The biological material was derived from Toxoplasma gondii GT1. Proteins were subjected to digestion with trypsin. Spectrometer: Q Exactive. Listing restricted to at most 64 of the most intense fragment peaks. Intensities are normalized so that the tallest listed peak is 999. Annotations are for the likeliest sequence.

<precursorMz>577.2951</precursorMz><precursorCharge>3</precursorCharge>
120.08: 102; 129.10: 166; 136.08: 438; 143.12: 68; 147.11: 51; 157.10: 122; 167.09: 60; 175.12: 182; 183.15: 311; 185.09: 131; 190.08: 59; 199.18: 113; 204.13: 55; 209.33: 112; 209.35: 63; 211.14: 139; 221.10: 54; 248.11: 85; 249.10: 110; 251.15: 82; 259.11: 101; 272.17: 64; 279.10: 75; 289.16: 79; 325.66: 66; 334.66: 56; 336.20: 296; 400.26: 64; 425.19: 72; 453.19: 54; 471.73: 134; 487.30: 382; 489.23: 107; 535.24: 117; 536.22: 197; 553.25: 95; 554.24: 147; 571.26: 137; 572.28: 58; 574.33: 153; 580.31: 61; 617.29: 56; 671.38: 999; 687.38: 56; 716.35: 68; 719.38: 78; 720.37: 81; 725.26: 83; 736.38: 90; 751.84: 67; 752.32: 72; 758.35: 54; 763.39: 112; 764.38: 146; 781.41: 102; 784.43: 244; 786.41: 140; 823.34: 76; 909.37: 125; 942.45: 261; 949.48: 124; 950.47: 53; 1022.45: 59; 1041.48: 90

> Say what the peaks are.
120.08 = imm(F) | 136.08 = imm(Y) | 157.10 = internal PS-CO | 175.12 = y1 | 183.15 = internal PL-CO | 185.09 = internal PS | 211.14 = internal PL | 248.11 = b2-H2O | 249.10 = b2-NH3 | 279.10 = internal YD | 325.66 = b6-H2O^2+ | 334.66 = b6^2+ | 336.20 = y6^2+ | 453.19 = b4-NH3 | 487.30 = y4 | 489.23 = internal PLYD | 553.25 = b5-H2O | 554.24 = b5-NH3 | 571.26 = b5 | 574.33 = y5 | 580.31 = y10^2+ | 671.38 = y6 | 763.39 = b7-H2O | 764.38 = b7-NH3 | 781.41 = b7 | 786.41 = y7 | 949.48 = y8 | 1041.48 = b9-H2O

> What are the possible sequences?
QHGFTPLYDPSPSKR
Estimated confidence: near certain

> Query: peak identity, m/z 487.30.
m/z 487.30 = y4; the last 4 residues (PSKR), charge 1+.